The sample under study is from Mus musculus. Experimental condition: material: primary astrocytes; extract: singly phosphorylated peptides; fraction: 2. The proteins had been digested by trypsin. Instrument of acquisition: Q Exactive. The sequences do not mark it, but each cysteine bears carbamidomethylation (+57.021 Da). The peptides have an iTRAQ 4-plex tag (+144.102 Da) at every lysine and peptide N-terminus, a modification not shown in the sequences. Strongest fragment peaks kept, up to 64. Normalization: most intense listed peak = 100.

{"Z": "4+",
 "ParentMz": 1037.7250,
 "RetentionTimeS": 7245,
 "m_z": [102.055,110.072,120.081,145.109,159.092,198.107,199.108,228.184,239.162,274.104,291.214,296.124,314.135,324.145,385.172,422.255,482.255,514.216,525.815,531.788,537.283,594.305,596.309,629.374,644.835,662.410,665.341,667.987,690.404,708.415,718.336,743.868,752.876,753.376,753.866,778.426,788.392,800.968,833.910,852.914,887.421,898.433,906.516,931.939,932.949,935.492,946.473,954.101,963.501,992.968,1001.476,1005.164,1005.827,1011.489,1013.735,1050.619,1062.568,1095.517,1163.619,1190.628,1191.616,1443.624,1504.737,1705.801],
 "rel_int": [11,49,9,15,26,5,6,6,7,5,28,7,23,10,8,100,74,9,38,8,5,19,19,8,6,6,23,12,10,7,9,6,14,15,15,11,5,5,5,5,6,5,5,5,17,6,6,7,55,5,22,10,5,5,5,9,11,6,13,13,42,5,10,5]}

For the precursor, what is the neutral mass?
Applying (m/z − 1.00728) × 4 yields 4146.871 Da.

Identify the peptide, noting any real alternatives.
REFITGDVEPTDAESAWHS(+79.97)ENEEEDKLAGDMK
Confidence: 0.90
Other contenders: REFITGDVEPTDAES(+79.97)AWHSENEEEDKLAGDMK 0.10

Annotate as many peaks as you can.
  102.055 immonium E
  110.072 immonium H
  120.081 immonium F
  145.109 intact tag
  159.092 immonium W
  199.108 internal-PT
  274.104 internal-TGD
  291.214 y1
  296.124 internal-PTD-H2O
  314.135 internal-PTD
  324.145 internal-WH
  385.172 internal-PTDA
  422.255 y2
  482.255 b7++
  514.216 internal-PTDAE
  525.815 y7++
  531.788 b8++
  537.283 y3
  594.305 y4
  596.309 b9++
  644.835 b10++
  662.410 a4
  665.341 y5
  690.404 b4
  743.868 b12-H2O++
  752.876 b12++
  753.376 b12++ isotope
  778.426 y6
  788.392 b13++
  833.910 y12++
  852.914 b14++
  887.421 b15-H2O++
  898.433 y13++
  931.939 b16++
  932.949 y14-H3PO4++
  946.473 b7-NH3
  963.501 b7
  1001.476 y15-H3PO4++
  1050.619 y7
  1062.568 b8
  1163.619 a9
  1191.616 b9
  1504.737 b12